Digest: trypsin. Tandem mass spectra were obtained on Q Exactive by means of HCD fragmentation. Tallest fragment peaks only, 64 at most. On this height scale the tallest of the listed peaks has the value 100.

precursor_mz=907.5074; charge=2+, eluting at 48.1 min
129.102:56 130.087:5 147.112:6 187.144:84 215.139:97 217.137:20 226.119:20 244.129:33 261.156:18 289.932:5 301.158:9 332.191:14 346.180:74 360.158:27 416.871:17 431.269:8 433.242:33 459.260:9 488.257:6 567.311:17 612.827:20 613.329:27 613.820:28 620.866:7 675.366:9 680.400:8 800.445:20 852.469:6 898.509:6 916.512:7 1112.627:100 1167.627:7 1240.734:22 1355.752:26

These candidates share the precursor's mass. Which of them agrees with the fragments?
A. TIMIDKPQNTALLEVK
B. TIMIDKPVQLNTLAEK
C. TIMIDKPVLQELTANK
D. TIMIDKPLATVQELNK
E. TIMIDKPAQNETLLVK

Chosen: C (TIMIDKPVLQELTANK).

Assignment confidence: 99%
Identified fragments: [(129.102, "y1-18"), (130.087, "y1-17"), (147.112, "y1"), (187.144, "a2"), (215.139, "b2"), (244.129, "y2-17"), (261.156, "y2"), (332.191, "y3"), (346.180, "b3"), (360.158, "int MID"), (431.269, "a4"), (433.242, "y4"), (459.260, "b4"), (488.257, "int MIDK"), (567.311, "int PVLQE"), (620.866, "y11^2"), (675.366, "y6"), (680.400, "int PVLQEL"), (800.445, "y14^2"), (898.509, "b8"), (916.512, "y8"), (1112.627, "y10"), (1240.734, "y11"), (1355.752, "y12")]